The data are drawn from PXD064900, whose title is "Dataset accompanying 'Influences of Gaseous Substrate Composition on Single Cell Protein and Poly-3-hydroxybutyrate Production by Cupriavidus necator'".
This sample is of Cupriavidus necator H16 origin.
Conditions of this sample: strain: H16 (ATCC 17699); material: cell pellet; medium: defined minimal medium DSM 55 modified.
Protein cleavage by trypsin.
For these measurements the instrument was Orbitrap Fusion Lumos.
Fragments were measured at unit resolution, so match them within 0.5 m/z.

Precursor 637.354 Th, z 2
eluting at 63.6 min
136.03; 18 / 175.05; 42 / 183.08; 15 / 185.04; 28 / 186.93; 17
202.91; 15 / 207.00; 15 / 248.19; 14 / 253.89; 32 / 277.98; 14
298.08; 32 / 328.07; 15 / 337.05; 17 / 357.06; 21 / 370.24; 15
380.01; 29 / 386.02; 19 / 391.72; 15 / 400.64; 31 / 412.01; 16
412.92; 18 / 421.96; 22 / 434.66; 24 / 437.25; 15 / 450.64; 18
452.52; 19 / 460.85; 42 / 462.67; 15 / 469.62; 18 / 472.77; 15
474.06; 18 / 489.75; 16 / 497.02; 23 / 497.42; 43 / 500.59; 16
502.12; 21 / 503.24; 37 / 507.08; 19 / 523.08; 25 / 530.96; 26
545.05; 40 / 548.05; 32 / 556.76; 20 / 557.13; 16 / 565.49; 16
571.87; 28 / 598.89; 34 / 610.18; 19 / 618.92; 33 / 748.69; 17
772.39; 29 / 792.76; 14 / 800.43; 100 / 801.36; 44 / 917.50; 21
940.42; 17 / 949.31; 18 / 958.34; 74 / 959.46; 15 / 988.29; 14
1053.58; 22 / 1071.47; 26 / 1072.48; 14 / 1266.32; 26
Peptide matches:
1. TTLGTPLSPSATK - 90%
Mods: none
Formula: C55H96N14O20
Monoisotopic mass: 1272.6925 Da
Intensity explained: 34%
Bond coverage: 5 of 12
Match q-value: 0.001
Protein: Formate-dependent phosphoribosylglycinamide formyltransferase (purT, Q0KAH8)
Location: 2-14
Stretches of unproven order: G4-T5, P6-S8, P9-A11, T12-K13
What each peak is: {"a2": 175.05, "b2-H2O": 185.04, "b2": 202.91, "y2": 248.19, "b3-H2O": 298.08, "y8^2": 400.64, "b5": 474.06, "y5": 503.24, "y8": 800.43, "y8 M+1": 801.36, "y10-H2O": 940.42, "y10": 958.34, "y10 M+1": 959.46, "y11-H2O": 1053.58, "y11": 1071.47, "y11 M+1": 1072.48}